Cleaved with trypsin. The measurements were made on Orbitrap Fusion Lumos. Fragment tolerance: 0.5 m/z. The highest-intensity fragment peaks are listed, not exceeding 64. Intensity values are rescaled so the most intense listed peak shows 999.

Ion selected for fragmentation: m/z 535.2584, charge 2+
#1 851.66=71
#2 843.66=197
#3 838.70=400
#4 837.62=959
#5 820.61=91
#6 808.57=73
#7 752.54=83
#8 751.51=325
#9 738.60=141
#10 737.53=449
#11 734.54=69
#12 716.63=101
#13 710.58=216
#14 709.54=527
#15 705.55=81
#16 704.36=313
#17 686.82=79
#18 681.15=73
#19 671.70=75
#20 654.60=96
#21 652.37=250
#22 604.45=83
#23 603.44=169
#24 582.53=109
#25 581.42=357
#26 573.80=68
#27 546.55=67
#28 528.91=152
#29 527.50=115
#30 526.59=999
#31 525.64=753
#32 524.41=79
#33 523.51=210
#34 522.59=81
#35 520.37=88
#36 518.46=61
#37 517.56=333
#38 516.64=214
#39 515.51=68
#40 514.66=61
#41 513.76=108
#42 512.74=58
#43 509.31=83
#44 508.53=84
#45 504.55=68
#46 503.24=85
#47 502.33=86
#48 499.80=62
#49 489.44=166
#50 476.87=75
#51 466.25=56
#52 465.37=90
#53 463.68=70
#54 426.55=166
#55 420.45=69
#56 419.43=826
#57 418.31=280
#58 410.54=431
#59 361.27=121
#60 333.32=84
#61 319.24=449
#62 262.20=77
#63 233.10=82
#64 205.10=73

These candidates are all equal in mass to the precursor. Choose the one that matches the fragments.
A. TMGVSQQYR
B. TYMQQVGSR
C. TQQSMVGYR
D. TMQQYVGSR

Which one? D, TMQQYVGSR.

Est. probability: 0.99
Interpreted peaks: y2 = 262.20 | y3 = 319.24 | y4 = 418.31 | y5 = 581.42 | y6 = 709.54 | y7 = 837.62 | y7++ = 419.43 | b2 = 233.10 | b3 = 361.27 | b4 = 489.44 | b5 = 652.37 | b6 = 751.51 | b7 = 808.57 | b6-NH3 = 734.54 | a3 = 333.32 | precursor-H2O++ = 526.59 | y5 isotope = 582.53 | y6 isotope = 710.58 | b6 isotope = 752.54 | y7 isotope = 838.70